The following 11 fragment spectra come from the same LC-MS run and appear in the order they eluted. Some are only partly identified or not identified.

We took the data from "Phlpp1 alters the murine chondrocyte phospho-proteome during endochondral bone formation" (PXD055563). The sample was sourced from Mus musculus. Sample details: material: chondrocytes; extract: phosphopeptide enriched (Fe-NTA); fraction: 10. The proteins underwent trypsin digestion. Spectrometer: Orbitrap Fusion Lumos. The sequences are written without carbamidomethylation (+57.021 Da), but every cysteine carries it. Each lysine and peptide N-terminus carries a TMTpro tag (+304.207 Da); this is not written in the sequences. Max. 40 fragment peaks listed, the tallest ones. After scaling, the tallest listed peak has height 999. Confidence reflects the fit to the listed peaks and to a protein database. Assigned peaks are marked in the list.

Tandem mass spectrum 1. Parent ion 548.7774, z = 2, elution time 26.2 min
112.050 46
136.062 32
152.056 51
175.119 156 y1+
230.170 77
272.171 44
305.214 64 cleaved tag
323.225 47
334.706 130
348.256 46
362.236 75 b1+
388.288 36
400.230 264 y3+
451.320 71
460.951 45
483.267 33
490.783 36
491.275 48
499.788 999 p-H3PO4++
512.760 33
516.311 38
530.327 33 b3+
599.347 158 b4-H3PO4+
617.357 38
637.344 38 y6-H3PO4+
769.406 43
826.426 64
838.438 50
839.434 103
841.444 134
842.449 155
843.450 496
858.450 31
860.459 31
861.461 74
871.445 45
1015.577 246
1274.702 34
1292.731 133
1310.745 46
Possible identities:
  GPAS(ph)PQR 0.25
  GPAS(ph)GPAR 0.10

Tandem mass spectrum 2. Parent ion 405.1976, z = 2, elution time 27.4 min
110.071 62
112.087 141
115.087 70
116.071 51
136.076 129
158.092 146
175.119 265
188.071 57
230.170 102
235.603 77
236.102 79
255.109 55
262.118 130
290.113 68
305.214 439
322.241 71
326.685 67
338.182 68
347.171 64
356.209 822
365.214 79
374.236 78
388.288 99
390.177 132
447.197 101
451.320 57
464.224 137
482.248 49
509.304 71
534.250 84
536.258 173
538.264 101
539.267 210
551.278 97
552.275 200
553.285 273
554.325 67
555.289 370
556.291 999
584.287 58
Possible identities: no reliable match

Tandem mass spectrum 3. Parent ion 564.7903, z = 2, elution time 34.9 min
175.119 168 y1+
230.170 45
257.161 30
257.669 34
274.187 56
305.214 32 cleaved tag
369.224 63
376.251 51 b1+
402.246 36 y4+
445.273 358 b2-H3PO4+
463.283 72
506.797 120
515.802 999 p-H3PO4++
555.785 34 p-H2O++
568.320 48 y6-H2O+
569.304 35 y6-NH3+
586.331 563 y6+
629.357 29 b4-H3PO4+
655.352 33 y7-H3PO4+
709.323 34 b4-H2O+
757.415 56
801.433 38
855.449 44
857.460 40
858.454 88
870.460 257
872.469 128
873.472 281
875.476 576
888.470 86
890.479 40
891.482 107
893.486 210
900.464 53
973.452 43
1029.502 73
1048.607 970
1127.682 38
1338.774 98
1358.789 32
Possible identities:
  AS(ph)PSLGGR 0.85
Calculated monoisotopic mass: 1127.5661 Da
Mass error: -0.0 ppm
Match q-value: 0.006
Order taken from the database: P3-S4, L5-G7

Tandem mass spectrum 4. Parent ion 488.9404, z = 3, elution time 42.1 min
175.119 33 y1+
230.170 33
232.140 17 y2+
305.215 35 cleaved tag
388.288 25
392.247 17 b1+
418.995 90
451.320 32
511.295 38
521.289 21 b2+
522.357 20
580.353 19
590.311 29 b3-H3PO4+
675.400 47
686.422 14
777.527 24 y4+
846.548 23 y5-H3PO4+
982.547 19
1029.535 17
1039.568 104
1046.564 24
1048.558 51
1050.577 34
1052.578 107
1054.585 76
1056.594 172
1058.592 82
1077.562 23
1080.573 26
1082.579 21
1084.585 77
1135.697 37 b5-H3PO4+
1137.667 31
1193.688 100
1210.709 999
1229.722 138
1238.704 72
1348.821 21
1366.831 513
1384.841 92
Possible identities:
  SES(ph)LKGR 0.90
Calculated monoisotopic mass: 1463.7994 Da
Mass error: -0.0 ppm
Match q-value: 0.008
Order taken from the database: L4-K5

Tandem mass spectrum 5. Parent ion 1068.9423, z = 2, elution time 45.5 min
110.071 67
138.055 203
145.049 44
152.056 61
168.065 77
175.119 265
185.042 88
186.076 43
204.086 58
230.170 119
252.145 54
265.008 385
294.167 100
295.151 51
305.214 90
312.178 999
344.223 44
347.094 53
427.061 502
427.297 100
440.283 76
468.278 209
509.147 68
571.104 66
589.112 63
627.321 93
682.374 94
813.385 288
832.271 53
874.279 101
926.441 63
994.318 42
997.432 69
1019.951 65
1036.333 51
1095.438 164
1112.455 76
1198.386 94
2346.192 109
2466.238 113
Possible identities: unidentified

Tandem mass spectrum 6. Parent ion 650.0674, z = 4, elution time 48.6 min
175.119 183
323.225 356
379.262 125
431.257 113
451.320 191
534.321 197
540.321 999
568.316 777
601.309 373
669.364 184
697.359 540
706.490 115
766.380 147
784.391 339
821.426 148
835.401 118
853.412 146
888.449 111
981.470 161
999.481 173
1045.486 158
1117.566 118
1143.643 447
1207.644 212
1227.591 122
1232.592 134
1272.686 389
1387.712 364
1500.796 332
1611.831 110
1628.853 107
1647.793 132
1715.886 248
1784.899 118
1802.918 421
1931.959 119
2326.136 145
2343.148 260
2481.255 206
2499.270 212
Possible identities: unassigned

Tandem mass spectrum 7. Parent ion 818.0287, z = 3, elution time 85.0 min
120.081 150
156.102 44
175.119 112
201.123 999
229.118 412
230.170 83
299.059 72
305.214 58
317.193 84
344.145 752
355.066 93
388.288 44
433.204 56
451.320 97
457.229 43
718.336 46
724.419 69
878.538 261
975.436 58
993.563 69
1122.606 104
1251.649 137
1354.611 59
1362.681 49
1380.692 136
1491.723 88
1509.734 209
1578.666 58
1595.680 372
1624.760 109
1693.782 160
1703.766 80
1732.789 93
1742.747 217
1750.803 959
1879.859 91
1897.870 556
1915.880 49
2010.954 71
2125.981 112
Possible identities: unassigned

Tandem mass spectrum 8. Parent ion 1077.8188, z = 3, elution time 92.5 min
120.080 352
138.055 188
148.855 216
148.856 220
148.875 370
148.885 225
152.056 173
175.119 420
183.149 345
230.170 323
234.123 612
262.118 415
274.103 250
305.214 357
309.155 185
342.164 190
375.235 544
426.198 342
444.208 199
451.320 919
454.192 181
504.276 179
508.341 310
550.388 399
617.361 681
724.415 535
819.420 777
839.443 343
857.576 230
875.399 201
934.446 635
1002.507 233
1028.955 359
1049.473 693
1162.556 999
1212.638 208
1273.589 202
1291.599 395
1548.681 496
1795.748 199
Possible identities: no confident match

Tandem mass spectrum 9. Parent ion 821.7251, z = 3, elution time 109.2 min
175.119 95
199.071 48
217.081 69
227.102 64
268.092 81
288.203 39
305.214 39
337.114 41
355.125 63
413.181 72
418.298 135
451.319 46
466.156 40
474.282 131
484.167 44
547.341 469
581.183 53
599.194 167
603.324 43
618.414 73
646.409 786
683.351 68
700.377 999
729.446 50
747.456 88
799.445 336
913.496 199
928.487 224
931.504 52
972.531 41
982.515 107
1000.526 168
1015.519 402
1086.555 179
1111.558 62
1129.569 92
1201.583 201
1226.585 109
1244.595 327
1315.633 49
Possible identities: none found

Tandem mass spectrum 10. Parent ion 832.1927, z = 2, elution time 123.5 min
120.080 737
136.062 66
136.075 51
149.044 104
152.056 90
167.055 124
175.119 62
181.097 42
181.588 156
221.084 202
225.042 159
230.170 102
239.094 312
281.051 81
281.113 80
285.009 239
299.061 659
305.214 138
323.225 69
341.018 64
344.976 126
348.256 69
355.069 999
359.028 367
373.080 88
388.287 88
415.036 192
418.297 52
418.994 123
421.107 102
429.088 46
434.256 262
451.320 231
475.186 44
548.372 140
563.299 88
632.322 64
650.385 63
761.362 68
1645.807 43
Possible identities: no confident match

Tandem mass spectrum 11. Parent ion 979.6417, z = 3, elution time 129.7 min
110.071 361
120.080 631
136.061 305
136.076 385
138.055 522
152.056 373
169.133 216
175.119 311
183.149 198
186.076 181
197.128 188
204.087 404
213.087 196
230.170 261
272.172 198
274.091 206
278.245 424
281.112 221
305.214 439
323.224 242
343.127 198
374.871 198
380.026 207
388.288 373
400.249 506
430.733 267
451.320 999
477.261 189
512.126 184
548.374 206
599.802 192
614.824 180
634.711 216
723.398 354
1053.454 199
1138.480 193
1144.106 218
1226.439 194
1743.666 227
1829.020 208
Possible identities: none found